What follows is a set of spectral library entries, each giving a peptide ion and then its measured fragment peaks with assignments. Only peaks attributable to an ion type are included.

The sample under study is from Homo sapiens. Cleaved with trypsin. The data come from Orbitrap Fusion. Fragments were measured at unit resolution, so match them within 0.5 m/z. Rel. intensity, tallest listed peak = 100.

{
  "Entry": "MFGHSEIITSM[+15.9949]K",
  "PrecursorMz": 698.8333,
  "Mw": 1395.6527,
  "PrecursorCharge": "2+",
  "peak_mz": [129.13,147.06,251.16,279.26,294.16,381.27,473.23,482.23,531.40,560.23,595.33,689.29,690.19,774.37,784.40,802.38,915.40,924.50,925.59,998.53],
  "ab": [81,38,100,19,42,28,28,38,36,21,15,36,13,23,29,44,32,45,10,11],
  "label": ["y1-H2O","y1","a2","b2","y2","y3","b4","y4","y9++","b5","y5","b6","b6 13C","a7","b7-H2O","b7","b8","y8","y8 13C","b9-H2O"]
}
Match probability: 99%